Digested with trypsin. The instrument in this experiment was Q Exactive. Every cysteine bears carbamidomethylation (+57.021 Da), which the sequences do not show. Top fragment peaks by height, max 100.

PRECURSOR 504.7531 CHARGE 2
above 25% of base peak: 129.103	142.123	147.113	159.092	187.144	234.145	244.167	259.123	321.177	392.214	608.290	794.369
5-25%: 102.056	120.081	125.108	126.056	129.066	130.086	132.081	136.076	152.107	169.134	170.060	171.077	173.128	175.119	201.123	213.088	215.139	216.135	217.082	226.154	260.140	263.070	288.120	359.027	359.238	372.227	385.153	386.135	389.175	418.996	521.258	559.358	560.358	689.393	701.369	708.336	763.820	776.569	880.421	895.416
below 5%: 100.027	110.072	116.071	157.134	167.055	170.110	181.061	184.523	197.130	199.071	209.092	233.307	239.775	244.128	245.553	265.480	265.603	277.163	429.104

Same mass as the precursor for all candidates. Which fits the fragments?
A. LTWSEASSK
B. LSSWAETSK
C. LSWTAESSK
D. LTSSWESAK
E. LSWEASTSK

The answer is A. The matched b and y ions number 9 for A, 4 for B, 6 for C, 4 for D and 4 for E.

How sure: 99%
Ion assignments:
102.056	immonium E
129.103	y1-H2O
130.086	y1-NH3
147.113	y1
159.092	immonium W
187.144	a2
197.130	b2-H2O
199.071	int. SE-H2O
215.139	b2
216.135	y2-H2O
217.082	int. SE
234.145	y2
288.120	int. SEA
321.177	y3
389.175	y7-NH3++
392.214	y4
521.258	y5
608.290	y6
794.369	y7
895.416	y8